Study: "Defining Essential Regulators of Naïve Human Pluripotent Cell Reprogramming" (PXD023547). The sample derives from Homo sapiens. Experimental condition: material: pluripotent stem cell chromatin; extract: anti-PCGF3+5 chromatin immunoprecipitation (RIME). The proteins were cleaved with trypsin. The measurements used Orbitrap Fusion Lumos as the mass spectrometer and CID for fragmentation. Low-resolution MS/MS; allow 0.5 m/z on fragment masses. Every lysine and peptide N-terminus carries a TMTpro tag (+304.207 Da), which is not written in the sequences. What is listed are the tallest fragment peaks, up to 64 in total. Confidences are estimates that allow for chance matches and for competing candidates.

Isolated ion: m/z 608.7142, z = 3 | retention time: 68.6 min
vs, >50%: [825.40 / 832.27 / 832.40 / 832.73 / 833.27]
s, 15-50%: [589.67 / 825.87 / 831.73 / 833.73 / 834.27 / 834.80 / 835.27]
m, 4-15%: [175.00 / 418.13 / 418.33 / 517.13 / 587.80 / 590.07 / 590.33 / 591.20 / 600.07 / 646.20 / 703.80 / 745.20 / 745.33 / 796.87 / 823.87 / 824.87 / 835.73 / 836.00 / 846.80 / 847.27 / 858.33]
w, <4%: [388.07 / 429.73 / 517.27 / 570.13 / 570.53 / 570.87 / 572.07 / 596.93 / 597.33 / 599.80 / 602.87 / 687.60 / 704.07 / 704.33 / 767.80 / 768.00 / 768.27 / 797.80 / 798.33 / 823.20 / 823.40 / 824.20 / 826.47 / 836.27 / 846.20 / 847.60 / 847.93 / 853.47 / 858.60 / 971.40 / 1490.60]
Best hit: IVEVLLMKDR (99%)
PTMs: only the fixed ones; Calculated monoisotopic mass: 1823.1200 Da; Mass error: +0.4 ppm; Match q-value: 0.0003; Residues the ladder does not order: M7-K8
Fragment annotation:
ion	m/z
y1	175.00
b1	418.13
b5++	429.73
b2	517.13
y7++	589.67
b3	646.20
y9++	703.80
b4	745.20
b8++	767.80
b9++	825.40
y4	853.47
b5	858.33
b6	971.40